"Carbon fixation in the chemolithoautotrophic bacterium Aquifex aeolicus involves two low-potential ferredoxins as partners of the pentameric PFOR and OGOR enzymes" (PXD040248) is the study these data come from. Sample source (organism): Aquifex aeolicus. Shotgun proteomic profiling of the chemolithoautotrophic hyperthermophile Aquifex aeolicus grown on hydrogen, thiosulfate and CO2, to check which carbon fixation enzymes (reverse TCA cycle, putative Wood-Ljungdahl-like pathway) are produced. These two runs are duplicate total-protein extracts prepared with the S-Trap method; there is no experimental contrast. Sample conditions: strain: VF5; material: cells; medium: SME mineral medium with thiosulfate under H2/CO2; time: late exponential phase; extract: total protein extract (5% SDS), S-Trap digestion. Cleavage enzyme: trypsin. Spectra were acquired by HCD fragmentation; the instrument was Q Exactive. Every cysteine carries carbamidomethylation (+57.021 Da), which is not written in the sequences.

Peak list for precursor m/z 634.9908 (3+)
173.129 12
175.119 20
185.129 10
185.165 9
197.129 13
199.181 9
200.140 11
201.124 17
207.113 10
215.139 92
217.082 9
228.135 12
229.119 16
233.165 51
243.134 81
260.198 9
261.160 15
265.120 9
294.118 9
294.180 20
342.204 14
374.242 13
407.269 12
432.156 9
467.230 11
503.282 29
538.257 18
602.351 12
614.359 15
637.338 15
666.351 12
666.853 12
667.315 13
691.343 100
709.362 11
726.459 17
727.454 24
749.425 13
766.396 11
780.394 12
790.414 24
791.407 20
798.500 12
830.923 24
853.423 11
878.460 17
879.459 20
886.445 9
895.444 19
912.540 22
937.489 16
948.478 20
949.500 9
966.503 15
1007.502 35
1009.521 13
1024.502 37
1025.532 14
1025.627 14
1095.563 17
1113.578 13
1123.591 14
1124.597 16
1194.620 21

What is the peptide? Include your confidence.
IESLEHAVSFVGMENIK
Probability: 0.99

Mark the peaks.
m/z 691.343: y6
m/z 215.139: a2
m/z 243.134: b2
m/z 1024.502: y9
m/z 1007.502: y9-NH3
m/z 503.282: y4
m/z 790.414: y7
m/z 830.923: y15^2
m/z 1194.620: y11
m/z 879.459: b8
m/z 948.478: b9-H2O
m/z 895.444: y16^2
m/z 201.124: internal SL
m/z 1095.563: b10-H2O
m/z 937.489: y8
m/z 1124.597: y10 isotope
m/z 966.503: b9
m/z 1123.591: y10
m/z 374.242: y3
m/z 1113.578: b10
m/z 228.135: internal NI
m/z 780.394: b7
m/z 666.853: y12^2 isotope
m/z 173.129: internal SL-CO
m/z 666.351: y12^2
m/z 709.362: b6
m/z 200.140: internal NI-CO
m/z 217.082: internal ES
m/z 260.198: y2
m/z 886.445: y16-H2O^2
m/z 432.156: internal GMEN

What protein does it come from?
HDOD domain-containing protein (aq_478, O66775), residues 253 to 269.